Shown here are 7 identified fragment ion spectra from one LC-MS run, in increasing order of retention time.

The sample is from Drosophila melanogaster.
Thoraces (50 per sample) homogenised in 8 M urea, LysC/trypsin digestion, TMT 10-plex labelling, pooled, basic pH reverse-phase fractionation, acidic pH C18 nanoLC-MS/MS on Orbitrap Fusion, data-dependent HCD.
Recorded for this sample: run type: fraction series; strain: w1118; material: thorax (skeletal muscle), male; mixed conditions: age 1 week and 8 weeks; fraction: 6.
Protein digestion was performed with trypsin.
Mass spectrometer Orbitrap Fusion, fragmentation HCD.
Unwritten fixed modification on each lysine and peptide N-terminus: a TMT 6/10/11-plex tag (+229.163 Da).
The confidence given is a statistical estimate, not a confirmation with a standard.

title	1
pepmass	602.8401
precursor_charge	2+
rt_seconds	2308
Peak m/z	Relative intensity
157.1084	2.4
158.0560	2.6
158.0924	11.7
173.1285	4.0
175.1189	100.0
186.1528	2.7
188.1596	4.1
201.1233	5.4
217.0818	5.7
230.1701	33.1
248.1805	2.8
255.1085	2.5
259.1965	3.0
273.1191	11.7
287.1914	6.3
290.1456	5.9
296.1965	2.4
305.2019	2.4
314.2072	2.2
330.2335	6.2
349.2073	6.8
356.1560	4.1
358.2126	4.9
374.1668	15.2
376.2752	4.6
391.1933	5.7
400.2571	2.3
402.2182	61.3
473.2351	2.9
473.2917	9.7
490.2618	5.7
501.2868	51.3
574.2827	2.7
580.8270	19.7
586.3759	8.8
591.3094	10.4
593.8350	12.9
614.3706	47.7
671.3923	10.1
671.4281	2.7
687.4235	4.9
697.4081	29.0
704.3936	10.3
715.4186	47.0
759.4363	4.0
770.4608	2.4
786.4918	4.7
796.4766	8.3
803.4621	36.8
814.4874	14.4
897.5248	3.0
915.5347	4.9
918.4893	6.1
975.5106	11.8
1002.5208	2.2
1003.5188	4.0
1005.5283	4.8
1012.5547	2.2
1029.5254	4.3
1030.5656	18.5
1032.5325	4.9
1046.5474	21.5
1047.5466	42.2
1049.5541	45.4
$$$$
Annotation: 175.1189 is y1 | 290.1456 is y2 | 391.1933 is y3 | 490.2618 is y4 | 591.3094 is y5 | 704.3936 is y6 | 803.4621 is y7 | 918.4893 is y8 | 287.1914 is b1 | 402.2182 is b2 | 501.2868 is b3 | 614.3706 is b4 | 715.4186 is b5 | 814.4874 is b6 | 915.5347 is b7 | 1030.5656 is b8 | 157.1084 is y1-H2O | 158.0924 is y1-NH3 | 273.1191 is y2-NH3 | 374.1668 is y3-NH3 | 473.2351 is y4-NH3 | 574.2827 is y5-NH3 | 697.4081 is b5-H2O | 796.4766 is b6-H2O | 897.5248 is b7-H2O | 1012.5547 is b8-H2O | 259.1965 is a1 | 473.2917 is a3 | 586.3759 is a4 | 687.4235 is a5 | 786.4918 is a6 | 593.8350 is p-H2O^2+ | 173.1285 is internal TV-CO | 201.1233 is internal TV | 217.0818 is internal TD | 296.1965 is internal VIT-H2O | 314.2072 is internal VIT | 230.1701 is tag ion
Top candidate: GDVITVTDR
ID confidence: very high
Theoretical neutral mass: 1203.6662 Da
Intensity explained: 73%
Protein: Growth factor receptor-bound protein 2 (drk, Q08012)

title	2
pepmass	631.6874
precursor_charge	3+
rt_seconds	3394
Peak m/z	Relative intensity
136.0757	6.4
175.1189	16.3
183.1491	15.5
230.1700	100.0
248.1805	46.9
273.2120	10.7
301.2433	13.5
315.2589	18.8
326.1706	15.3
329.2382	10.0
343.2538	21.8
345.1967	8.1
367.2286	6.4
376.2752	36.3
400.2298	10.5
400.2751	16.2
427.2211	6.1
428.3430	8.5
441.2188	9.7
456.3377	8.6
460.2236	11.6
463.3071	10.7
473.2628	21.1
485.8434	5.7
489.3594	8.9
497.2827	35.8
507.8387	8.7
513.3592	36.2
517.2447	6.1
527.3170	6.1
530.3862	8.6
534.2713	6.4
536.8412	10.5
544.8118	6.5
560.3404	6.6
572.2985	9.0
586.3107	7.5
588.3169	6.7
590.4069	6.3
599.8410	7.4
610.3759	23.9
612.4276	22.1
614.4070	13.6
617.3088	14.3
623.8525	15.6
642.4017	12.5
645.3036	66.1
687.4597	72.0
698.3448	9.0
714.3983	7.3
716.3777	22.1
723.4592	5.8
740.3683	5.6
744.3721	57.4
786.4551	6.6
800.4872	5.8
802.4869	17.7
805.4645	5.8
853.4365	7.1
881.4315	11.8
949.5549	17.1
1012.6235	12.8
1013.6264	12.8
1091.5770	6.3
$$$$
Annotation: 489.3594 is y2 | 590.4069 is y3 | 687.4597 is y4 | 802.4869 is y5 | 1012.6235 is y7 | 345.1967 is b1 | 460.2236 is b2 | 517.2447 is b3 | 645.3036 is b4 | 744.3721 is b5 | 881.4315 is b6 | 441.2188 is b6^2+ | 1091.5770 is b8 | 617.3088 is a4 | 716.3777 is a5 | 853.4365 is a6 | 326.1706 is internal PLD | 427.2211 is internal LDPT | 230.1700 is tag ion | 1013.6264 is y7 13C
Top candidate: DDGQVHPLDPTKL
ID confidence: very high
Theoretical neutral mass: 1892.0409 Da
Intensity explained: 44%
Protein: GH04973p (Dmel\CG10194, Q9VIV6)

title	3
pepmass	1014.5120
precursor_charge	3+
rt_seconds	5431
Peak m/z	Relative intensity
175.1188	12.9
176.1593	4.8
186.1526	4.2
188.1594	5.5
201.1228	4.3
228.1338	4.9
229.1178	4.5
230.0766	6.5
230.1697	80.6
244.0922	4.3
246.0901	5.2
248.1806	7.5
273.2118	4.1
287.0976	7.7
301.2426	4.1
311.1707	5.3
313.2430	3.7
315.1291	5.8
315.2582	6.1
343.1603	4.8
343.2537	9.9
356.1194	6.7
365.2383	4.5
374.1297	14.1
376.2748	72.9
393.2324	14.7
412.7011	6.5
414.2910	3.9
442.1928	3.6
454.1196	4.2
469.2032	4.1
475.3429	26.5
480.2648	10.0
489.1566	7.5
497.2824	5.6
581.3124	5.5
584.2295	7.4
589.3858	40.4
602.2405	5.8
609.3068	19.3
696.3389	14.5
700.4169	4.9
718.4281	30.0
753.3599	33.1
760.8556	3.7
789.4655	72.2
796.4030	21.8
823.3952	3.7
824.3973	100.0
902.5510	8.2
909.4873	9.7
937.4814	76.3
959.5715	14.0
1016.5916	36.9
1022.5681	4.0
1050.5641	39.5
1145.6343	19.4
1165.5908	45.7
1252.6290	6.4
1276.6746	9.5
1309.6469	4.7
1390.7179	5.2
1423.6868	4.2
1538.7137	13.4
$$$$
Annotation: 376.2748 is y1 | 475.3429 is y2 | 589.3858 is y3 | 718.4281 is y4 | 789.4655 is y5 | 902.5510 is y6 | 959.5715 is y7 | 1016.5916 is y8 | 1145.6343 is y9 | 1276.6746 is y10 | 1390.7179 is y11 | 393.2324 is b1 | 480.2648 is b2 | 609.3068 is b3 | 696.3389 is b4 | 753.3599 is b5 | 824.3973 is b6 | 937.4814 is b7 | 1050.5641 is b8 | 1165.5908 is b9 | 1252.6290 is b10 | 1309.6469 is b11 | 1423.6868 is b12 | 1538.7137 is b13 | 700.4169 is y4-H2O | 365.2383 is a1 | 581.3124 is a3 | 796.4030 is a6 | 909.4873 is a7 | 1022.5681 is a8 | 201.1228 is internal LD-CO | 228.1338 is internal LN | 229.1178 is internal LD | 230.0766 is internal ND | 244.0922 is internal EN | 246.0901 is internal NM | 287.0976 is internal GND | 315.1291 is internal AEN | 343.1603 is internal NDL | 374.1297 is internal DSGN | 230.1697 is tag ion
Top candidate: YSESGALLDSGNDLNMEGGIAENVK
ID confidence: very high
Theoretical neutral mass: 3040.5065 Da
Intensity explained: 87%
Protein: Transmembrane protein 208 (Tmem208, A1ZA77)

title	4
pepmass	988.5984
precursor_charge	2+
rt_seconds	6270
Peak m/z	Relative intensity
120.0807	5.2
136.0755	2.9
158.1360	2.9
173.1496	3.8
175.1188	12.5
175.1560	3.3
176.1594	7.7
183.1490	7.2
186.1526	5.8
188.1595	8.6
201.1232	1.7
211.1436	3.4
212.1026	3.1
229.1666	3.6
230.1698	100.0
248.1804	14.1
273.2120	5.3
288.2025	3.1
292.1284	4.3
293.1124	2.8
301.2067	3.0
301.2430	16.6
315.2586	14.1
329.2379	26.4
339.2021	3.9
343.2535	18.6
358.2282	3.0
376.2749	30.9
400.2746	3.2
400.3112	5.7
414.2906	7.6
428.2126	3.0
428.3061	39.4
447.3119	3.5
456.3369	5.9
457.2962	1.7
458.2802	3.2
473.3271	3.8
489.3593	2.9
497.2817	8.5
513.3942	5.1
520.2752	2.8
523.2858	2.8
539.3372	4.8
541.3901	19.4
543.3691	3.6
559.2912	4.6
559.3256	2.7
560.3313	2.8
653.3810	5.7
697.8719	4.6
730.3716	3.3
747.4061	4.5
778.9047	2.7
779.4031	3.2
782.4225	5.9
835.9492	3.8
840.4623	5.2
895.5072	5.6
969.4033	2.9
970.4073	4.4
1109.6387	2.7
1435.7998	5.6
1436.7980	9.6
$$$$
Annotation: 376.2749 is y1 | 539.3372 is y2 | 653.3810 is y3 | 782.4225 is y4 | 895.5072 is y5 | 1109.6387 is y7 | 1435.7998 is y10 | 329.2379 is b1 | 428.3061 is b2 | 541.3901 is b3 | 301.2430 is a1 | 400.3112 is a2 | 513.3942 is a3 | 428.2126 is internal PTQT | 136.0755 is imm(Y) | 230.1698 is tag ion | 1436.7980 is y10 13C
Top candidate: VVIPTQTIIENYK
ID confidence: very high
Theoretical neutral mass: 1975.1760 Da
Intensity explained: 55%
Protein: Galectin (BcDNA:RE20991, Q9VEW5)

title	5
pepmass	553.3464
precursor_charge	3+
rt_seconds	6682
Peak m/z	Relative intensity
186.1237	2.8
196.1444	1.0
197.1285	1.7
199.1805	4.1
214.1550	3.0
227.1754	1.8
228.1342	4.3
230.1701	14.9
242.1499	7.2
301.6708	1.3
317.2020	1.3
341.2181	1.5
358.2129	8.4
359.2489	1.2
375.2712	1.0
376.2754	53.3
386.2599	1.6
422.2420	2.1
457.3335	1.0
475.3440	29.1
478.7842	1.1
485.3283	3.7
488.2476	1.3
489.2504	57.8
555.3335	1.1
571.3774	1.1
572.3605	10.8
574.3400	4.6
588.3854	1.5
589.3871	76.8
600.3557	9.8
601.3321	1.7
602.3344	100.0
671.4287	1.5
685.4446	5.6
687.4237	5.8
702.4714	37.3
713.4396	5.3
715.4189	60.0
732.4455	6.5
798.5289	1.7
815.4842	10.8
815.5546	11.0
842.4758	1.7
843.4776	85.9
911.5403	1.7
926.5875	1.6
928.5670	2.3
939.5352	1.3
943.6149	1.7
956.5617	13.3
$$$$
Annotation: 376.2754 is y1 | 475.3440 is y2 | 589.3871 is y3 | 702.4714 is y4 | 815.5546 is y5 | 943.6149 is y6 | 317.2020 is b1 | 489.2504 is b3 | 602.3344 is b4 | 715.4189 is b5 | 843.4776 is b6 | 956.5617 is b7 | 359.2489 is y1-NH3 | 457.3335 is y2-H2O | 571.3774 is y3-H2O | 572.3605 is y3-NH3 | 685.4446 is y4-NH3 | 798.5289 is y5-NH3 | 926.5875 is y6-NH3 | 939.5352 is b7-NH3 | 574.3400 is a4 | 687.4237 is a5 | 815.4842 is a6 | 928.5670 is a7 | 199.1805 is internal IL-CO | 214.1550 is internal LQ-CO | 227.1754 is internal IL | 228.1342 is internal IN | 242.1499 is internal LQ | 341.2181 is internal IIN | 230.1701 is tag ion
Top candidate: SGDILQIINVK
ID confidence: very high
Theoretical neutral mass: 1657.0180 Da
Intensity explained: 91%

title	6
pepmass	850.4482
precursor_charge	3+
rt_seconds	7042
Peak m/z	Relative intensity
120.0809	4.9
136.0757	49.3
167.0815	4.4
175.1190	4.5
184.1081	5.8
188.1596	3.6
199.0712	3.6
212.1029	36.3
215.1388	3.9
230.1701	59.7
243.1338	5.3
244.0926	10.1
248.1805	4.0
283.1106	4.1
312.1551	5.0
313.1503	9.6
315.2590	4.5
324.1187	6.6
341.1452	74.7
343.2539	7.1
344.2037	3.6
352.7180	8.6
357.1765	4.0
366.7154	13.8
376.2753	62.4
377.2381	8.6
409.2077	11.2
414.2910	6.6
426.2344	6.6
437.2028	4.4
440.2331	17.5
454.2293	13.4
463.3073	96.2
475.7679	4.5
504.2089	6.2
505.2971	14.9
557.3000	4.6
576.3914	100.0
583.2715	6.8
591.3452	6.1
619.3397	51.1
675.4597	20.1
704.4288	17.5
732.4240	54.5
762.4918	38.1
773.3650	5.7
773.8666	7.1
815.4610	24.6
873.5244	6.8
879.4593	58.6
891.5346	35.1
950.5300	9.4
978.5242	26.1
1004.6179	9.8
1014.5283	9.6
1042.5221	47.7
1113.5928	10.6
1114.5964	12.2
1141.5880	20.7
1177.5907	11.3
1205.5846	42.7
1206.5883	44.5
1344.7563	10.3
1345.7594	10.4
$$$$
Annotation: 376.2753 is y1 | 463.3073 is y2 | 576.3914 is y3 | 675.4597 is y4 | 762.4918 is y5 | 891.5346 is y6 | 1004.6179 is y7 | 1344.7563 is y10 | 377.2381 is b1 | 505.2971 is b2 | 619.3397 is b3 | 732.4240 is b4 | 879.4593 is b5 | 1042.5221 is b6 | 1205.5846 is b7 | 873.5244 is y6-H2O | 815.4610 is b5-CH4SO | 978.5242 is b6-CH4SO | 1141.5880 is b7-CH4SO | 591.3452 is a3 | 704.4288 is a4 | 1014.5283 is a6 | 1177.5907 is a7 | 184.1081 is internal PN-CO | 212.1029 is internal PN | 215.1388 is internal EI-CO | 243.1338 is internal EI | 244.0926 is internal NE | 341.1452 is internal PNE | 357.1765 is internal NEI | 454.2293 is internal PNEI | 504.2089 is internal YPNE | 583.2715 is internal PNEIE | 120.0809 is imm(F) | 136.0757 is imm(Y) | 230.1701 is tag ion | 1206.5883 is b7 13C | 1345.7594 is y10 13C
Top candidate: FQNIM[Oxidation]YYPNEIESVISK
ID confidence: very high
Theoretical neutral mass: 2548.3289 Da
Intensity explained: 86%
Protein: Acyl-CoA synthetase X3 (Acsx3, Q9VDU1)

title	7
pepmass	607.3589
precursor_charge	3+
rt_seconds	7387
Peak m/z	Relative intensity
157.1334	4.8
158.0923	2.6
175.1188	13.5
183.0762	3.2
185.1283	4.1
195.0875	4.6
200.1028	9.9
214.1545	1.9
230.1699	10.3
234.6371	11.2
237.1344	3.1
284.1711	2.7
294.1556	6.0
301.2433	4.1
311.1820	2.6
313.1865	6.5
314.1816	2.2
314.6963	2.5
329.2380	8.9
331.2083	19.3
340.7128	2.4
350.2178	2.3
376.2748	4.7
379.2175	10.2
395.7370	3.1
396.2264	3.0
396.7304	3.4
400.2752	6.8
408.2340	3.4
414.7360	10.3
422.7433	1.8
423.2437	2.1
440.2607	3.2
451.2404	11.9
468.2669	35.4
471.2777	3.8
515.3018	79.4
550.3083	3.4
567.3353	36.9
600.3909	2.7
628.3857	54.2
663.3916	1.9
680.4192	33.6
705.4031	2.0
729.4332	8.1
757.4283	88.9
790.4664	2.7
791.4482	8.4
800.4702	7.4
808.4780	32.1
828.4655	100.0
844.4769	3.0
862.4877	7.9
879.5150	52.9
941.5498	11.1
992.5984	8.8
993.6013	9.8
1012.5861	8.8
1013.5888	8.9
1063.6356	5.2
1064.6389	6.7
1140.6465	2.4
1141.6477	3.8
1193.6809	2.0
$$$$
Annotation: 175.1188 is y1 | 331.2083 is y3 | 468.2669 is y4 | 234.6371 is y4^2+ | 567.3353 is y5 | 284.1711 is y5^2+ | 680.4192 is y6 | 340.7128 is y6^2+ | 808.4780 is y7 | 879.5150 is y8 | 440.2607 is y8^2+ | 992.5984 is y9 | 1063.6356 is y10 | 329.2380 is b1 | 400.2752 is b2 | 515.3018 is b3 | 628.3857 is b4 | 757.4283 is b5 | 828.4655 is b6 | 941.5498 is b7 | 1012.5861 is b8 | 1140.6465 is b9 | 158.0923 is y1-NH3 | 314.1816 is y3-NH3 | 451.2404 is y4-NH3 | 550.3083 is y5-NH3 | 663.3916 is y6-NH3 | 791.4482 is y7-NH3 | 396.2264 is y7-NH3^2+ | 862.4877 is y8-NH3 | 301.2433 is a1 | 600.3909 is a4 | 729.4332 is a5 | 800.4702 is a6 | 157.1334 is internal AI-CO | 185.1283 is internal AI | 195.0875 is internal HG | 200.1028 is internal AQ | 237.1344 is internal VH | 294.1556 is internal VHG | 313.1865 is internal IAQ | 350.2178 is internal LVH | 230.1699 is tag ion | 993.6013 is y9 13C | 1013.5888 is b8 13C | 1064.6389 is y10 13C
Top candidate: VADIEAIAQLVHGVR
ID confidence: very high
Theoretical neutral mass: 1819.0519 Da
Intensity explained: 92%
Protein: cystathionine gamma-lyase (Cth, O97121)